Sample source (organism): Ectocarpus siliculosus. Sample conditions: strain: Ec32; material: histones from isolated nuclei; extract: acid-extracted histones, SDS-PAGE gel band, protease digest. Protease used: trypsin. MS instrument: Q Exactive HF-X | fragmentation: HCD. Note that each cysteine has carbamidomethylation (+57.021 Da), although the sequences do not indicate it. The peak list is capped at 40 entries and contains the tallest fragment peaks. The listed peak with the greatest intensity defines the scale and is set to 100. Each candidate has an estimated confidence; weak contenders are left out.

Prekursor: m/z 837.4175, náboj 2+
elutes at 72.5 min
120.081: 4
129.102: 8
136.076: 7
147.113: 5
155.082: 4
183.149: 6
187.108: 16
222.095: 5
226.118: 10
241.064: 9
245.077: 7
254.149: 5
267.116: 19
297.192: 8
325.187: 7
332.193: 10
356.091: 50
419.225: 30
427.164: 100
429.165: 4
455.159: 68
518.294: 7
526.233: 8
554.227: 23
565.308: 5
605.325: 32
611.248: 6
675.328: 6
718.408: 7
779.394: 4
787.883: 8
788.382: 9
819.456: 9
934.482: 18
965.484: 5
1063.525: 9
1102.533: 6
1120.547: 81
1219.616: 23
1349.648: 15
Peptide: VPGAPTADWVDIYNR
Reliability: probable, 90%
Mods: none
Chemical formula: C76H112N20O23
Intensity explained: 11%
Cleavages seen: 5 of 14
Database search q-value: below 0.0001
Protein: ATP-dependent Clp protease proteolytic subunit (CLP, D7FX14)
Taxon: Ectocarpus siliculosus
Residues whose order the peaks leave open: P2-G3, P5-D8, W9-D11, I12-R15
Labelled peaks: [(136.08, "immonium Y"), (254.15, "b3"), (297.19, "a4"), (325.19, "b4"), (565.31, "y4"), (675.33, "y11^2"), (787.88, "y14^2"), (788.38, "y14^2 iso1"), (965.48, "y7"), (1349.65, "y11")]